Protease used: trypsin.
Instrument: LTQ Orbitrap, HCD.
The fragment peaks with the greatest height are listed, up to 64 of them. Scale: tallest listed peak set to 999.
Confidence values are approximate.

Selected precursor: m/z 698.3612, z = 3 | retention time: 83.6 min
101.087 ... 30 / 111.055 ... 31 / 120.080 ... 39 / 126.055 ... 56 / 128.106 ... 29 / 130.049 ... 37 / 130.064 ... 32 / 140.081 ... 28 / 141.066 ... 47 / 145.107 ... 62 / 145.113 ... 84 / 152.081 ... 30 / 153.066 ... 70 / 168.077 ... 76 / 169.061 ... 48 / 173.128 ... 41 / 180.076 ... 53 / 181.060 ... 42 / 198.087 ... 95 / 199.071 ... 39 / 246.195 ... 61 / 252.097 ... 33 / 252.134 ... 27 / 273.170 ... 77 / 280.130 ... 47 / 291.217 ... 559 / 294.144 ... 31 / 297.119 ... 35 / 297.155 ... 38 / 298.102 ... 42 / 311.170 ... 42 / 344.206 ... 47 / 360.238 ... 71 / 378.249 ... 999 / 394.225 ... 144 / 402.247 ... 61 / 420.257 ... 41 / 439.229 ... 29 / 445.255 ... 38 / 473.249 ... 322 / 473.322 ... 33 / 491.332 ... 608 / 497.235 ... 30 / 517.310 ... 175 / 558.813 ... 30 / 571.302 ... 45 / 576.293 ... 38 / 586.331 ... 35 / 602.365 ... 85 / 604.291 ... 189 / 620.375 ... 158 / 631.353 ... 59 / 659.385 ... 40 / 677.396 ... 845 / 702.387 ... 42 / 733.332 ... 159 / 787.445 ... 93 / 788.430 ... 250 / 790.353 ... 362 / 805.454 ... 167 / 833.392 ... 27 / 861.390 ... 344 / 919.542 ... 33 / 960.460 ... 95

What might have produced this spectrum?
[iTRAQ4plex]-QAEMEGAVQSIQGELSK[iTRAQ4plex]
Confidence in the match: very high
Not ruled out: none found

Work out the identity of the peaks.
291.22 -> y1 +K[iTRAQ4plex], 378.25 -> y2 +S, 491.33 -> y3 +L, 620.38 -> y4 +E, 677.40 -> y5 +G, 805.45 -> y6 +Q, 273.17 -> b1 +[iTRAQ4plex]-Q, 344.21 -> b2 +A, 473.25 -> b3 +E, 604.29 -> b4 +M, 733.33 -> b5 +E, 790.35 -> b6 +G, 861.39 -> b7 +A, 960.46 -> b8 +V, 360.24 -> y2-H2O, 473.32 -> y3-H2O, 602.37 -> y4-H2O, 659.39 -> y5-H2O, 787.45 -> y6-H2O, 788.43 -> y6-NH3, 394.23 -> y6-H2O(2+), 445.26 -> a3, 576.29 -> a4, 833.39 -> a7